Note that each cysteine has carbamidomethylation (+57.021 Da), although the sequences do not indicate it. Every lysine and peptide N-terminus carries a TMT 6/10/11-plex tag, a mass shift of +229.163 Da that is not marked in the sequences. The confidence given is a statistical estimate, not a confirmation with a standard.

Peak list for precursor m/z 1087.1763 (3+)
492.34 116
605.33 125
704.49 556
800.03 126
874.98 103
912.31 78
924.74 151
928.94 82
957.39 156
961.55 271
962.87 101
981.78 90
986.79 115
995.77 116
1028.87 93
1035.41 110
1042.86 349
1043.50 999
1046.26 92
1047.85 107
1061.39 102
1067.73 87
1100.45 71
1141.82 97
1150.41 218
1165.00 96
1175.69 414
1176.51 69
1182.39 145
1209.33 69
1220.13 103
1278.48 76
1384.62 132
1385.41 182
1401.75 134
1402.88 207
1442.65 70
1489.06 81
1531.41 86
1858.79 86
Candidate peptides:
- MTEDM[Oxidation]NDDGFSQIQNIDVSAVVIDAMR (0.70)
- M[Oxidation]TEDMNDDGFSQIQNIDVSAVVIDAMR (0.15)
Positional isomers that this scan does not fully resolve.
Measured neutral mass: 3258.507 Da
Fragment annotation (top candidate):
ion	m/z
y4	492.34
y5	605.33
y6	704.49
y9	961.55
b15 2+	986.79
b16 2+	1042.86
b17 2+	1100.45
b18 2+	1150.41
y11	1175.69
y11 13C	1176.51
b20-H2O 2+	1220.13
b21 2+	1278.48
b10-NH3 or b23 2+	1384.62
b10	1401.75
y13	1402.88
b24 2+	1442.65

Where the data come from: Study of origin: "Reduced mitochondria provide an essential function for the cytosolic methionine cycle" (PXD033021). The biological source of the sample is Paratrimastix pyriformis. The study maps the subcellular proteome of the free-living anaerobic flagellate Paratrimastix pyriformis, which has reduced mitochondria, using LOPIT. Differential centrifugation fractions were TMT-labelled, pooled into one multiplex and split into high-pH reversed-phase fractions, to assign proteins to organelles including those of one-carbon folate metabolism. Conditions of this sample: material: cells; tmt channels: differential centrifugation subcellular fractions (LOPIT). The sample was digested using trypsin. Spectra from Orbitrap Fusion, fragmentation method CID. MS2 resolution: low (0.5 m/z tolerance).